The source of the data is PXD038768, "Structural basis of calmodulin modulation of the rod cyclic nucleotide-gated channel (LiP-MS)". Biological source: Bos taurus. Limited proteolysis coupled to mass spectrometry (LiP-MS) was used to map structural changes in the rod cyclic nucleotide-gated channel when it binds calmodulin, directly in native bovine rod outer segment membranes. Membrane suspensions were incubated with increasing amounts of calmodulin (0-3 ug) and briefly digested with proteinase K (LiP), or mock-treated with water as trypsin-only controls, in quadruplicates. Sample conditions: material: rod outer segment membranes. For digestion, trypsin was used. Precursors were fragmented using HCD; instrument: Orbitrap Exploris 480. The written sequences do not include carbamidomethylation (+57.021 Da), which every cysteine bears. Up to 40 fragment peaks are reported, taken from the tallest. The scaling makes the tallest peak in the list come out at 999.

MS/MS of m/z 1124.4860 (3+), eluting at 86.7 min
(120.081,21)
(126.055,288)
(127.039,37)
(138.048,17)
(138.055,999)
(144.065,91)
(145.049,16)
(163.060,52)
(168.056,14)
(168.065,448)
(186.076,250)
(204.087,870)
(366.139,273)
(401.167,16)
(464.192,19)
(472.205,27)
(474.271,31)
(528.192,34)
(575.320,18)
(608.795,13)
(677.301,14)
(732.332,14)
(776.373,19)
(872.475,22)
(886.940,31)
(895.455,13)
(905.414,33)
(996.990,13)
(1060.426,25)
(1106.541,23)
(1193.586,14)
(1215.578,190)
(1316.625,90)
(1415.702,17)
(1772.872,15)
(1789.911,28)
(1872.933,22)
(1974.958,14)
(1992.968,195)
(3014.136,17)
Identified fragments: y3 (464.192); y5 (677.301); y6 (776.373); y7 (905.414); y10 (1215.578); y11 (1316.625); y12 (1415.702); b4 (474.271); b5 (575.320); HexNAc fragment (138.055); HexNAc fragment (144.065); HexNAc-2H2O (168.065); HexNAc-H2O (186.076); HexNAc (204.087); HexHexNAc (366.139); Hex2HexNAc (528.192); Y0++ (895.455); Y1++ (996.990); Y1 (1992.968); immonium F (120.081)
Ranking:
#1 FLN(HexNAc3Hex6)VTPNVEVNVECR, 90%
Calculated mass: 3370.4379 Da | Precursor error: -0.5 ppm | Bonds covered: 7 of 14 | Observed mass: 3370.436 Da